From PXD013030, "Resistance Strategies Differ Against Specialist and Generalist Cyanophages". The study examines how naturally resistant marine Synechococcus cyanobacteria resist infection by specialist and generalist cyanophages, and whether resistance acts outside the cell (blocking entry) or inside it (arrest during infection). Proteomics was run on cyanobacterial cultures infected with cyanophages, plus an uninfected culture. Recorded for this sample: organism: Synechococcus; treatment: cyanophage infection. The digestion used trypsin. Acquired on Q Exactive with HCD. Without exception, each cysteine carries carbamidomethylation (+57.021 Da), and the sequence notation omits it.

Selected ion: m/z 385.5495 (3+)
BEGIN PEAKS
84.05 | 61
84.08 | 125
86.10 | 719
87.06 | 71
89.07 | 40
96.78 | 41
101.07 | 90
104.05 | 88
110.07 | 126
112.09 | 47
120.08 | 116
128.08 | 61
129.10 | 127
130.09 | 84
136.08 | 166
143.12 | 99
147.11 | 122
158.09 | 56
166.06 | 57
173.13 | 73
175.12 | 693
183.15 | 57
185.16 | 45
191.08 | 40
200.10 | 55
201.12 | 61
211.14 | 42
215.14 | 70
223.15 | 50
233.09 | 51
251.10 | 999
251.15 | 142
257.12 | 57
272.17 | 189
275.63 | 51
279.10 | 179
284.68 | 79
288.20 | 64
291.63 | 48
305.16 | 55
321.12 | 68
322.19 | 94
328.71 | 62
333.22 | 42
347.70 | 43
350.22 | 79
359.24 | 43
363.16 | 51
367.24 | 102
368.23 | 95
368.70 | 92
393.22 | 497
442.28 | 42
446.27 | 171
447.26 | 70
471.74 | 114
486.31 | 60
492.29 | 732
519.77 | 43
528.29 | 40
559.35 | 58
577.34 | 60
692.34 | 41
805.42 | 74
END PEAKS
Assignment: VIHINMNSVK
Match probability: 99%
Calculated mass: 1153.6278 Da
Precursor error: -0.9 ppm
Cleavages seen: 8 of 9
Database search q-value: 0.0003
Measured neutral mass: 1153.627 Da
Order not shown by the fragments: S8-V9
Assignments:
BEGIN PEAKS
84.05 | 61 = ?
84.08 | 125 = K-NH3 immonium
86.10 | 719 = L/I immonium
87.06 | 71 = N immonium
89.07 | 40 = ?
96.78 | 41 = ?
101.07 | 90 = ?
104.05 | 88 = M immonium
110.07 | 126 = H immonium
112.09 | 47 = ?
120.08 | 116 = ?
128.08 | 61 = ?
129.10 | 127 = y_1-H2O
130.09 | 84 = y_1-NH3
136.08 | 166 = ?
143.12 | 99 = ?
147.11 | 122 = y_1
158.09 | 56 = ?
166.06 | 57 = ?
173.13 | 73 = ?
175.12 | 693 = ?
183.15 | 57 = ?
185.16 | 45 = a_2
191.08 | 40 = ?
200.10 | 55 = ?
201.12 | 61 = ?
211.14 | 42 = ?
215.14 | 70 = ?
223.15 | 50 = ?
233.09 | 51 = ?
251.10 | 999 = ?
251.15 | 142 = ?
257.12 | 57 = ?
272.17 | 189 = ?
275.63 | 51 = ?
279.10 | 179 = ?
284.68 | 79 = ?
288.20 | 64 = ?
291.63 | 48 = ?
305.16 | 55 = ?
321.12 | 68 = ?
322.19 | 94 = ?
328.71 | 62 = ?
333.22 | 42 = y_3
347.70 | 43 = ?
350.22 | 79 = b_3
359.24 | 43 = ?
363.16 | 51 = ?
367.24 | 102 = ?
368.23 | 95 = ?
368.70 | 92 = ?
393.22 | 497 = ?
442.28 | 42 = ?
446.27 | 171 = ?
447.26 | 70 = y_4
471.74 | 114 = y_8²⁺
486.31 | 60 = ?
492.29 | 732 = ?
519.77 | 43 = y_9-NH3²⁺
528.29 | 40 = y_9²⁺
559.35 | 58 = ?
577.34 | 60 = b_5
692.34 | 41 = y_6
805.42 | 74 = y_7
END PEAKS